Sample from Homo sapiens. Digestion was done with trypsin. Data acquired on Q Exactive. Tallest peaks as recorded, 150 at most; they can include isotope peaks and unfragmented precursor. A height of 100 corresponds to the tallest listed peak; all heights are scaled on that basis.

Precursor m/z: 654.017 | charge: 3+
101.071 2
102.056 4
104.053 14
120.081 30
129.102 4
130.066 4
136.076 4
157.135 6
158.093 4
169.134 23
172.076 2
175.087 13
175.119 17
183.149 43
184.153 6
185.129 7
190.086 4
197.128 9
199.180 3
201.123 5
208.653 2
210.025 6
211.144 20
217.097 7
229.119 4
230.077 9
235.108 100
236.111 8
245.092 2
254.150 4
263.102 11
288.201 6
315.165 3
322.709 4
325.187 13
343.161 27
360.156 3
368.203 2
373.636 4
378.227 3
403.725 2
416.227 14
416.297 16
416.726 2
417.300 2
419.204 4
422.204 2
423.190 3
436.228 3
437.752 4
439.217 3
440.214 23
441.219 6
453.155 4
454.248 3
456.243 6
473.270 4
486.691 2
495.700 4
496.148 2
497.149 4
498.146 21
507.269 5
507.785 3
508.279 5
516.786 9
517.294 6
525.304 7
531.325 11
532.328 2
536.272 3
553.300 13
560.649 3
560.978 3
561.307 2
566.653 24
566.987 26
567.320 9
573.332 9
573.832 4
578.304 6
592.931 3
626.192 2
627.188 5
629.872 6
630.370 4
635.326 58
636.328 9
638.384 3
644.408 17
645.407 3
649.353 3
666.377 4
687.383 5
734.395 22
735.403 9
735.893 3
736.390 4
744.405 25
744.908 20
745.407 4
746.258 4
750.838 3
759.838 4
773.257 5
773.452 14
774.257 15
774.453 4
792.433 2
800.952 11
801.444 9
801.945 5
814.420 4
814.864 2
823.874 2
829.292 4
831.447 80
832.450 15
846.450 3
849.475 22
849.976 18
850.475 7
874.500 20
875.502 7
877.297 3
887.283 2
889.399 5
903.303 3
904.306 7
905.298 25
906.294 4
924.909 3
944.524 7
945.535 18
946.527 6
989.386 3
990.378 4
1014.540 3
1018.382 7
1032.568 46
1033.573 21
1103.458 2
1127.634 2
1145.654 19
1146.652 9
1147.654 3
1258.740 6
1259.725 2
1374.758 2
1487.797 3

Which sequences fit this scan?
DFPLNDLLSATELDKIR (confident, 99%)

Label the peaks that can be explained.
102.056 → immonium E
120.081 → immonium F
158.093 → y1-NH3
175.119 → y1
208.653 → y3++
235.108 → a2
236.111 → a2 iso1
245.092 → b2-H2O
263.102 → b2
288.201 → y2
322.709 → y5++
325.187 → PLN internal
343.161 → LND internal
360.156 → b3
378.227 → y6-H2O++
416.297 → y3
417.300 → y3 iso1
437.752 → y7++
440.214 → PLND internal
441.219 → PLND internal iso1
456.243 → LNDL internal
473.270 → y8++
507.785 → y9-H2O++
508.279 → y9-NH3++
516.786 → y9++
531.325 → y4
532.328 → y4 iso1
553.300 → PLNDL internal
566.653 → y15+++
566.987 → y15+++ iso1
567.320 → y15+++ iso2
573.332 → y10++
573.832 → y10++ iso1
629.872 → y11++
630.370 → y11++ iso1
644.408 → y5
645.407 → y5 iso1
666.377 → PLNDLL internal
687.383 → y12++
735.893 → y13-NH3++
736.390 → y13-NH3++ iso1
744.405 → y13++
744.908 → y13++ iso1
745.407 → y13++ iso2
773.452 → y6
774.453 → y6 iso1
792.433 → y14-NH3++
800.952 → y14++
849.475 → y15++
849.976 → y15++ iso1
850.475 → y15++ iso2
874.500 → y7
875.502 → y7 iso1
945.535 → y8
1032.568 → y9
1033.573 → y9 iso1
1127.634 → y10-H2O
1145.654 → y10
1146.652 → y10 iso1
1147.654 → y10 iso2
1258.740 → y11
1487.797 → y13